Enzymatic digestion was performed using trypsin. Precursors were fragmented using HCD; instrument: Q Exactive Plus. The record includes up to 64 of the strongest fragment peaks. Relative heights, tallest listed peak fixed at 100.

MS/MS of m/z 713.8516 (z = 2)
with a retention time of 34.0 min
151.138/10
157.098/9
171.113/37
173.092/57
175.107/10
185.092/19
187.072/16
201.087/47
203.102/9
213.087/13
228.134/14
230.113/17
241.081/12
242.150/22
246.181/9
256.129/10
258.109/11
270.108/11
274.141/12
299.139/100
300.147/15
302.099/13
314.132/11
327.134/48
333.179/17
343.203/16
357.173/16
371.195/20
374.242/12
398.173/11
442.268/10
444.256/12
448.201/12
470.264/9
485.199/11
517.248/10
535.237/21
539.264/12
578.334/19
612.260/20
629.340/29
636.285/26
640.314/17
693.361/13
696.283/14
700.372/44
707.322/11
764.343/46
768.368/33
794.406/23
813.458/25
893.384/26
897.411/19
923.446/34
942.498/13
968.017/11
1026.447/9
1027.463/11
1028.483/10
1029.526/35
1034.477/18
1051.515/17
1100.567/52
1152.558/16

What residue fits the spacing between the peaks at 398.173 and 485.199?
Peak-to-peak difference 87.026; matches serine (S), residue mass 87.032.

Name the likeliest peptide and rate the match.
YYASEIAGQTTSK(+8)
Posterior probability: 99%

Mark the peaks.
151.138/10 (none)
157.098/9 (none)
171.113/37 (none)
173.092/57 (none)
175.107/10 (none)
185.092/19 (none)
187.072/16 (none)
201.087/47 (none)
203.102/9 (none)
213.087/13 (none)
228.134/14 (none)
230.113/17 (none)
241.081/12 (none)
242.150/22 (internal IAG)
246.181/9 (none)
256.129/10 (none)
258.109/11 (none)
270.108/11 (none)
274.141/12 (none)
299.139/100 (a2)
300.147/15 (none)
302.099/13 (none)
314.132/11 (none)
327.134/48 (b2)
333.179/17 (none)
343.203/16 (y3)
357.173/16 (none)
371.195/20 (internal EIAG)
374.242/12 (none)
398.173/11 (b3)
442.268/10 (none)
444.256/12 (y4)
448.201/12 (none)
470.264/9 (none)
485.199/11 (b4)
517.248/10 (none)
535.237/21 (none)
539.264/12 (none)
578.334/19 (none)
612.260/20 (none)
629.340/29 (y6)
636.285/26 (none)
640.314/17 (none)
693.361/13 (none)
696.283/14 (none)
700.372/44 (y7)
707.322/11 (none)
764.343/46 (none)
768.368/33 (none)
794.406/23 (none)
813.458/25 (y8)
893.384/26 (none)
897.411/19 (none)
923.446/34 (none)
942.498/13 (y9)
968.017/11 (none)
1026.447/9 (none)
1027.463/11 (none)
1028.483/10 (none)
1029.526/35 (y10)
1034.477/18 (none)
1051.515/17 (none)
1100.567/52 (y11)
1152.558/16 (none)